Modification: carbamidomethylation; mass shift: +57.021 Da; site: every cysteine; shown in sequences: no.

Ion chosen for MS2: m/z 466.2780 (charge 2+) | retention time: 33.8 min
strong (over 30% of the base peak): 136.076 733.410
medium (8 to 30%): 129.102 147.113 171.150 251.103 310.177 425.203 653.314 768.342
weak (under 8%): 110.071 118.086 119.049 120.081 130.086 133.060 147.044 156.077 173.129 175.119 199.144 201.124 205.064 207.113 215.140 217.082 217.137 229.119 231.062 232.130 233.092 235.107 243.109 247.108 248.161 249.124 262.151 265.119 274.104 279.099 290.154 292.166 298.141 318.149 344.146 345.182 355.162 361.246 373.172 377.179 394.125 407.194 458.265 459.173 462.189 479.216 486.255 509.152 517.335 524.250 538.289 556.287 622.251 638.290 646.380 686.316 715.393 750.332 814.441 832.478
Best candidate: VVSEGVLTK (99%)
Molecular formula: C41H74N10O14; Calculated monoisotopic mass: 930.5386 Da; Explained intensity: 29%; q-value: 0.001; Precursor neutral mass: 930.541 Da; Residues the ladder does not order: G5-V6
Fragment ions:
  147.11 y1 +K
  248.16 y2 +T
  361.25 y3 +L
  517.34 y5 +GV
  646.38 y6 +E
  733.41 y7 +S
  832.48 y8 +V
  199.14 b2 +VV
  129.10 y1-H2O
  130.09 y1-NH3
  715.39 y7-H2O
  171.15 a2
  274.10 internal SEG
  373.17 internal VSEG

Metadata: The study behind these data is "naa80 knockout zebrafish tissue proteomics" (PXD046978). Taxon: Danio rerio. Recorded for this sample: material: gut; genotype: wild type. The protein sample was treated with trypsin for digestion. Fragment spectra were generated by HCD and measured on Orbitrap Exploris 480.